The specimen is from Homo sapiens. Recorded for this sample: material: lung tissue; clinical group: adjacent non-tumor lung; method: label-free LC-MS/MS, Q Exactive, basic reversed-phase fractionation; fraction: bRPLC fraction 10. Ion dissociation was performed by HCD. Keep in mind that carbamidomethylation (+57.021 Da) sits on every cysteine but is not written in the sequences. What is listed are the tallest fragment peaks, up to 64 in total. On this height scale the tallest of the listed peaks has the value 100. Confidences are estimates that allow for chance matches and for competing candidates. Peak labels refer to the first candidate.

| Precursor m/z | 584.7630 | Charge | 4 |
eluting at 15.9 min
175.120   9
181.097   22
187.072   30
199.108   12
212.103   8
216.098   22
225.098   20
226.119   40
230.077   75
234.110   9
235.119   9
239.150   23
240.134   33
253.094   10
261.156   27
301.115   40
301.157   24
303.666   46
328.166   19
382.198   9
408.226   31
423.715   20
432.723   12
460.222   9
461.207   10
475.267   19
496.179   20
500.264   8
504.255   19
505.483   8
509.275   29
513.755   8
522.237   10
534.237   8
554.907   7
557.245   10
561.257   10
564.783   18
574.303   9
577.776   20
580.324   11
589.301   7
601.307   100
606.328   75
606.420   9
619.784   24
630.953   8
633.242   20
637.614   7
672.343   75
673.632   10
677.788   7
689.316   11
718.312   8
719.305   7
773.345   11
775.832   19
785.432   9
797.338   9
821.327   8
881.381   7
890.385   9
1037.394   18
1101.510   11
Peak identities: 261.156 -> y2 +NK, 408.226 -> y3 +F, 509.275 -> y4 +T, 606.328 -> y5 +P, 303.666 -> y5++, 1101.510 -> y9, 619.784 -> y10++ +H, 890.385 -> y15++, 230.077 -> b2 +[Carbamyl]-DA, 301.115 -> b3 +A, 773.345 -> b7, 797.338 -> b14++, 589.301 -> y5-NH3, 881.381 -> y15-H2O++, 460.222 -> internal-PTFN, 496.179 -> internal-HDQD
Sequences that fit:
- [Carbamyl]-DAAQKTDTSHHDQDHPTFNK | near certain
Monoisotopic mass: 2335.0214 Da | Intensity explained: 34% | Bonds covered: 11 of 19 | From protein: Alpha-1-antitrypsin (SERPINA1, P01009) | Protein positions: 30-49 | Organism: Homo sapiens | Observed mass: 2335.023 Da